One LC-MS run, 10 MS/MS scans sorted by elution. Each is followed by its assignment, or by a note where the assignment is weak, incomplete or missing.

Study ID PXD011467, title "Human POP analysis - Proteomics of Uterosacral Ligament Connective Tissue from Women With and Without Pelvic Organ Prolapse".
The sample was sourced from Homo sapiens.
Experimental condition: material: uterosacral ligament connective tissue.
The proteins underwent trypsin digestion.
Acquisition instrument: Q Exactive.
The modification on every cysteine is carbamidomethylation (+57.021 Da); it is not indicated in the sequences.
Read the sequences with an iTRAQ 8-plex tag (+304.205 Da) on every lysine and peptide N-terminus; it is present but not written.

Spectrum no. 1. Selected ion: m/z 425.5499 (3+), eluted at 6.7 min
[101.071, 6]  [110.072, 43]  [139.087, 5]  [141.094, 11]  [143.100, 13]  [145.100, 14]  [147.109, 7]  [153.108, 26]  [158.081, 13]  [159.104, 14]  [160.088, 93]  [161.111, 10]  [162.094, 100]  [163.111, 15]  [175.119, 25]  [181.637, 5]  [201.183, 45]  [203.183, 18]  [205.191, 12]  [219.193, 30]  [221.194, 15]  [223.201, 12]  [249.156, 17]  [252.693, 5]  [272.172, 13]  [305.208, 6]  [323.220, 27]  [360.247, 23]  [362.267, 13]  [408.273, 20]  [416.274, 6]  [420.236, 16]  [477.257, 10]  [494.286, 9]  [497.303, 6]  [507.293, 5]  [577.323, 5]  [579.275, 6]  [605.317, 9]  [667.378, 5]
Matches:
1. QNTDEHAR | 0.60
What each peak is:
110.07 immonium H
175.12 y1+
101.07 immonium Q

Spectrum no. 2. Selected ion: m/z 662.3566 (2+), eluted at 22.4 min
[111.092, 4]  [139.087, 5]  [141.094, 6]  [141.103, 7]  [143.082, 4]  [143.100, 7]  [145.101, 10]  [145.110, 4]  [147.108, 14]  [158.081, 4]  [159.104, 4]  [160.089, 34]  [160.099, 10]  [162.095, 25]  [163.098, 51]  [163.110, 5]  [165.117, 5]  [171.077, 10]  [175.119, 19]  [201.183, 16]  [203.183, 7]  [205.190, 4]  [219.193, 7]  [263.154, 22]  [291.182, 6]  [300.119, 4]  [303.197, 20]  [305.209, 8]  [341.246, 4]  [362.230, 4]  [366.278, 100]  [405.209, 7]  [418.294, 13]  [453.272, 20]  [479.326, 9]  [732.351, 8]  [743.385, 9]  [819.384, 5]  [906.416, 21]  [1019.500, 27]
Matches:
1. ISSPTETER | 0.90
What each peak is:
906.42 y8+
175.12 y1+
418.29 b1+
732.35 y6+
405.21 y3+
819.38 y7+

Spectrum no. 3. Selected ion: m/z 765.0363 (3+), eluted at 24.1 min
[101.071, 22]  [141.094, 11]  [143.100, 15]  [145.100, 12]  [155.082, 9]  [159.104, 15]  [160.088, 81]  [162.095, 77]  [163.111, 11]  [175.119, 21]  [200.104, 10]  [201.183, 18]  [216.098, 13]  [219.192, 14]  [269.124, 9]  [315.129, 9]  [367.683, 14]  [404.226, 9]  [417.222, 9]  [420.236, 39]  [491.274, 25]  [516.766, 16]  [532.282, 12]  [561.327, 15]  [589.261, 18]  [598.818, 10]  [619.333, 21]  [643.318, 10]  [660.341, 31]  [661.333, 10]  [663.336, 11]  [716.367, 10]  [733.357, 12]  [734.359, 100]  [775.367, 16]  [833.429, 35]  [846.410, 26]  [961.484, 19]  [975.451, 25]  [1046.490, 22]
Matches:
1. DAQDVQASQAEADQQQTR | 0.99
What each peak is:
734.36 b4+
420.24 b1+
833.43 b5+
660.34 y5+
846.41 y7+
491.27 b2+
975.45 y8+
101.07 immonium Q
1046.49 y9+
619.33 b3+
175.12 y1+
961.48 b6+
775.37 y6+
216.10 int(SQ)
532.28 y4+
200.10 int(AQ)
643.32 y5-NH3+
404.23 y3+
315.13 int(AQD)

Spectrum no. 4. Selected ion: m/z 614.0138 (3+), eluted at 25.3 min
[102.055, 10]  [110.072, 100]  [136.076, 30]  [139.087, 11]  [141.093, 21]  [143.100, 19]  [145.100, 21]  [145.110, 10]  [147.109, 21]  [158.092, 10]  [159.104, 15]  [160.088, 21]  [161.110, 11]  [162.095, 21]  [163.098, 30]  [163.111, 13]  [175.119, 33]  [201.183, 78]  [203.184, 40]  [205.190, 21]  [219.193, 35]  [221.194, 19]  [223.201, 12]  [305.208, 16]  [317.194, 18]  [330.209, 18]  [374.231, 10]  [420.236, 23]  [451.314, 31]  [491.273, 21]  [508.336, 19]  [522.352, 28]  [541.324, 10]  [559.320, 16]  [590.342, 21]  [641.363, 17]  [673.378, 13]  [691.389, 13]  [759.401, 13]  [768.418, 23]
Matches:
1. SKEQAELEAAR | 0.90
What each peak is:
175.12 y1+
317.19 y3+
641.36 b6++
559.32 y5+
759.40 y7+
541.32 b4++
102.06 immonium E
158.09 y1-NH3+

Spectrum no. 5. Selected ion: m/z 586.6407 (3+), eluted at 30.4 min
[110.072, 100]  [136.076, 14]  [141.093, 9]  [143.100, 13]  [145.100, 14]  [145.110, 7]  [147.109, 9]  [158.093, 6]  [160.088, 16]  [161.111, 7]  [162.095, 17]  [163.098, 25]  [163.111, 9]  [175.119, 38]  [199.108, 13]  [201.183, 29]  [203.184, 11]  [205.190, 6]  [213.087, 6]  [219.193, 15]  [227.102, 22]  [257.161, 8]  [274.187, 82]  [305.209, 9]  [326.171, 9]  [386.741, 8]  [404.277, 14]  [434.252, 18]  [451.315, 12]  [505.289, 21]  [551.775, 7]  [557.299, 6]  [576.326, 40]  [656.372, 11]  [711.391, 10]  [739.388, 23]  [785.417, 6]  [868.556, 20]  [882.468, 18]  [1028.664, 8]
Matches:
1. EAAYHPEVAPDVR | 0.99
What each peak is:
110.07 immonium H
274.19 y2+
576.33 b3+
175.12 y1+
739.39 b4+
227.10 int(PE)
505.29 b2+
882.47 y8+
434.25 b1+
136.08 immonium Y
199.11 int(PE-CO)
656.37 y6+
711.39 a4+
305.21 intact tag
326.17 int(PEV)
257.16 y2-NH3+
551.78 b7++
785.42 y7+
557.30 y5+
158.09 y1-NH3+
213.09 int(PD)

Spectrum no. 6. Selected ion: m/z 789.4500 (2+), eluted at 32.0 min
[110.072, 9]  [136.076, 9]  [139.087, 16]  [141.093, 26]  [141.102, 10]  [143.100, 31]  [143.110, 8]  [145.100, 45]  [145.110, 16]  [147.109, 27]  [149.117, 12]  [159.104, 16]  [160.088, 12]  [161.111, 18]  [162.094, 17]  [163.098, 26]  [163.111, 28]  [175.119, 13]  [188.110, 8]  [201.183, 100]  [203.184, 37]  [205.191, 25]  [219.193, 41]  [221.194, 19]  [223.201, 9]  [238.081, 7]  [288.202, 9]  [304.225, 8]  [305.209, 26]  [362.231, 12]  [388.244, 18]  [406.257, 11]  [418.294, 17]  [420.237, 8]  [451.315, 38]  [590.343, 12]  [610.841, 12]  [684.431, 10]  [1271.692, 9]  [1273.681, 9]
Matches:
1. IGDTSVSYK | 0.90
What each peak is:
451.32 y1+
418.29 b1+
590.34 b3+
136.08 immonium Y

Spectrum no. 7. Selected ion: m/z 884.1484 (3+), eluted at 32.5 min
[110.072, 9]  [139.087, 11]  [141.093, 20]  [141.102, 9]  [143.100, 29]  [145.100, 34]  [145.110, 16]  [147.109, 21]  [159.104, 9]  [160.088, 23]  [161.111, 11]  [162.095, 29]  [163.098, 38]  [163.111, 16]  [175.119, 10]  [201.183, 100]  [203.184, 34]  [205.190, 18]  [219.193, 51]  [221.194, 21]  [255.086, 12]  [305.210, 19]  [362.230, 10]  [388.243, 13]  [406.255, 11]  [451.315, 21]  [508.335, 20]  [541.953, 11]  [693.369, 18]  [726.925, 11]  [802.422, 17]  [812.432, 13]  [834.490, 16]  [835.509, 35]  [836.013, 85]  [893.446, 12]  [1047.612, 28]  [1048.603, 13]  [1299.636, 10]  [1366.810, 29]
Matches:
1. TATDEAYKDPSNLQGK | 0.90
What each peak is:
1047.61 y7+
451.32 y1+
508.34 y2+
305.21 intact tag
693.37 b4+
802.42 b9++
893.45 b6+
406.26 b1+

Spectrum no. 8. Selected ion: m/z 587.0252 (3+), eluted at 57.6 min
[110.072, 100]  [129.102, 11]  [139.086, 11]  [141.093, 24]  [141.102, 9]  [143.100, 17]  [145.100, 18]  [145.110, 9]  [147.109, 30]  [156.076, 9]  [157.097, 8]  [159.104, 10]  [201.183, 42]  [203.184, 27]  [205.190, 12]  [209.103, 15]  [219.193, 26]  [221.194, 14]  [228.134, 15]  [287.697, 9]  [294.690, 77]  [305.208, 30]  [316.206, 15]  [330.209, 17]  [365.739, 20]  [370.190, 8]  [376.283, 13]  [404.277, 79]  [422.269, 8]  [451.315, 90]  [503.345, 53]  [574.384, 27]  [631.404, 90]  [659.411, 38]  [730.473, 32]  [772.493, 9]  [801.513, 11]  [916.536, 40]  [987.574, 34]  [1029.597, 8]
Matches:
1. ALGSLPSGLAHK | 0.90
What each peak is:
110.07 immonium H
451.32 y1+
294.69 y2++
659.41 y3+
987.57 b8+
305.21 intact tag
330.21 y3++
772.49 y4+

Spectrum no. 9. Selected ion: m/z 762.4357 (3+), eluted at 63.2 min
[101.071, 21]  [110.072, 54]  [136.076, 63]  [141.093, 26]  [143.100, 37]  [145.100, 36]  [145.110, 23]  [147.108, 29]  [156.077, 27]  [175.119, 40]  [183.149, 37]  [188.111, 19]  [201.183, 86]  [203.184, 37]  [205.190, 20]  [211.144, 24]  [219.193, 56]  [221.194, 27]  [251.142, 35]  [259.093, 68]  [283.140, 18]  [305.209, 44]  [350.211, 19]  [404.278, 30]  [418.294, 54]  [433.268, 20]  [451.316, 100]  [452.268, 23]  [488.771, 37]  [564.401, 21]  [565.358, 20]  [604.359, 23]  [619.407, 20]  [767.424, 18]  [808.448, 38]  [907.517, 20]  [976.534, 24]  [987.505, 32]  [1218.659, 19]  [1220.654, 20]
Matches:
1. LADFGVAGQLTDTQIK | 0.90
What each peak is:
451.32 y1+
418.29 b1+
305.21 intact tag
808.45 b5+
604.36 b3+
101.07 immonium Q
564.40 y2+
907.52 b6+

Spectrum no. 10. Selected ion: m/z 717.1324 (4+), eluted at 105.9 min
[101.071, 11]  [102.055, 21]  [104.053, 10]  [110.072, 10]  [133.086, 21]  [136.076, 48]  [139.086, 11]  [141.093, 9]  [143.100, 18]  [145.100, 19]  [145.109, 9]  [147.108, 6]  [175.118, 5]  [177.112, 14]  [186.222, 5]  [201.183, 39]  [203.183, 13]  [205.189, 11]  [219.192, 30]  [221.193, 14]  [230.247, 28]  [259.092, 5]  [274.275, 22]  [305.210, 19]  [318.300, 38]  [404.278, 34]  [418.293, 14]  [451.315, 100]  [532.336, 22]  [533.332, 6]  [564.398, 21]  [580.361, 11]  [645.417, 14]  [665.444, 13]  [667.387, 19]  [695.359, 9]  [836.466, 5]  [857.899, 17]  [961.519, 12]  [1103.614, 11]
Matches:
1. VQLSNDFDEYIMAIEQTIK | 0.90
What each peak is:
451.32 y1+
136.08 immonium Y
404.28 b1+
532.34 b2+
564.40 y2+
102.06 immonium E
305.21 intact tag
667.39 y9-NH3++
645.42 b3+
665.44 y3+
961.52 b6+
101.07 immonium Q
104.05 immonium M